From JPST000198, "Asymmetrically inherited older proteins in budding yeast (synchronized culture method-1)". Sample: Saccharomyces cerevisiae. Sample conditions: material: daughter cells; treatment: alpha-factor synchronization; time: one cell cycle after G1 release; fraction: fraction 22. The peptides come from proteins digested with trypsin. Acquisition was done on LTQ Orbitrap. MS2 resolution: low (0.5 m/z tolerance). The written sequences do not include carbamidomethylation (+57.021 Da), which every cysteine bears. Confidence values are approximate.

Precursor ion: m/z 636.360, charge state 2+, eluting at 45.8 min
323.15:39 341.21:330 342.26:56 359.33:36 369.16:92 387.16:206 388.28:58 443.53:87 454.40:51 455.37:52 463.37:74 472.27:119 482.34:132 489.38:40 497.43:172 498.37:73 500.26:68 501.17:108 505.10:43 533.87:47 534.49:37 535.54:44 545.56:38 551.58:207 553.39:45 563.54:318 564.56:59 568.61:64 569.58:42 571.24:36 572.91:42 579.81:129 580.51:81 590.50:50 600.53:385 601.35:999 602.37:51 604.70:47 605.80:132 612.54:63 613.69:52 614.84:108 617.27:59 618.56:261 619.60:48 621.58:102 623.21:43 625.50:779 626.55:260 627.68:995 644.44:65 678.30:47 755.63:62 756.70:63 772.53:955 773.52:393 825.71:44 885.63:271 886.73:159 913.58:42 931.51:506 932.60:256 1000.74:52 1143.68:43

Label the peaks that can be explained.
341.21: y3; 359.33: a4; 369.16: b4-H2O; 387.16: b4; 388.28: b4 isotope; 443.53: y8++; 472.27: a5; 482.34: b5-H2O; 497.43: y4; 498.37: y4 isotope; 500.26: b5; 501.17: y9++; 551.58: y10++; 563.54: b11++; 568.61: y5; 579.81: y11++; 625.50: y6; 626.55: y6 isotope; 627.68: p-H2O++; 772.53: y7; 773.52: y7 isotope; 885.63: y8; 886.73: y8 isotope; 913.58: b9-H2O; 931.51: b9; 932.60: b9 isotope

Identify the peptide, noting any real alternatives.
  IGTDIFGARPPK | very strong

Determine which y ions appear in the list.
y3, y4, y5, y6, y7, y8, y9, y10 and y11.